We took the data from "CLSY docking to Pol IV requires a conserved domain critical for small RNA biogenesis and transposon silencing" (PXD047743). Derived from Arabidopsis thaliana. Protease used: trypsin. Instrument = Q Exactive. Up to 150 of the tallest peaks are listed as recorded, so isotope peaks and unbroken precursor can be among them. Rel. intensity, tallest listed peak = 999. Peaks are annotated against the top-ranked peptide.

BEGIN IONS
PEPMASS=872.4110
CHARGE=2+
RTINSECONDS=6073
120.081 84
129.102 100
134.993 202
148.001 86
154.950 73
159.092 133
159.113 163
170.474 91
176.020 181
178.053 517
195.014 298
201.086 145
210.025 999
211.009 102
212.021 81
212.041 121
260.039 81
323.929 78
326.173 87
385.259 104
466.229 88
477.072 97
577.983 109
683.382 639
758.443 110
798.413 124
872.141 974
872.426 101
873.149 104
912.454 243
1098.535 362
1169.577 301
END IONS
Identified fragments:
  385.259 y3 +PLR
  683.382 y6 +PNS
  798.413 y7 +D
  912.454 y8 +N
  1098.535 y9 +W
  1169.577 y10 +A
  326.173 b3-H2O
  159.092 immonium W
First choice: ELTC(cam)AAWNDPNSPLR 90%
Modifications: carbamidomethylation on C4 | Calculated mass: 1742.8046 Da | Precursor error: +1.6 ppm | Cleavages seen: 6 of 14 | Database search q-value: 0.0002 | Stretches of unproven order: E1-A5, P10-S12, P13-R15